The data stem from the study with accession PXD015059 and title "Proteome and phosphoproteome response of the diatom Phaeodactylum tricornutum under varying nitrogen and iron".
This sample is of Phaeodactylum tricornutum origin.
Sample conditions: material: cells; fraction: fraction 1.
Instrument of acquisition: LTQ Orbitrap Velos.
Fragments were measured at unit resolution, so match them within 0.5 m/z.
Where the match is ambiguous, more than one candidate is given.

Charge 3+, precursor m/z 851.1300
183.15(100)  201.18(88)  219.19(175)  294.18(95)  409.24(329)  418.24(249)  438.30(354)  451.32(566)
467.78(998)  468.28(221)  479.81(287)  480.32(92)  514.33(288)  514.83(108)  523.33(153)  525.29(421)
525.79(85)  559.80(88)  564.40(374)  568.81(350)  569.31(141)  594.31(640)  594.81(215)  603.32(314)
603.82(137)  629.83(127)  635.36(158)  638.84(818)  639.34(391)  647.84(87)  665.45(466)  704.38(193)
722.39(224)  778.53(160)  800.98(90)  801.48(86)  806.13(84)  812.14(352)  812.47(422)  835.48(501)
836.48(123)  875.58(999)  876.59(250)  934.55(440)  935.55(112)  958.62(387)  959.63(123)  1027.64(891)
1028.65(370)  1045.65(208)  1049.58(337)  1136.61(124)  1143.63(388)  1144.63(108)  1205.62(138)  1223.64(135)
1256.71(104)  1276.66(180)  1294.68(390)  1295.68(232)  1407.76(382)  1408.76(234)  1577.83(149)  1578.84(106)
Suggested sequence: (itraq8)-RY(ph)MDRVPP(ox)SDLVSLAK(itraq8)
Match confidence: 40%
Lower-ranked matches: (itraq8)-RY(ph)MDRVP(ox)PSDLVSLAK(itraq8), probability 40%; (itraq8)-RYMDRVPP(ox)S(ph)DLVSLAK(itraq8), probability 5%
Same sequence; the site is what is uncertain.
Measured neutral mass: 2550.368 Da
Annotation for the first candidate: b(3)++ (418.24), y(1)+ (451.32), y(6)++ (467.78), y(7)++ (525.29), y(8)-H2O++ (559.80), y(8)++ (568.81), b(6)++ (603.32), y(3)+ (635.36), b(2)+ or y(4)-H2O+ (704.38), y(4)+ (722.39), y(12)++ (801.48), b(3)+ (835.48), b(3)+ iso1 (836.48), y(6)+ (934.55), y(6)+ iso1 (935.55), y(7)+ (1049.58), y(8)+ (1136.61), b(6)+ (1205.62)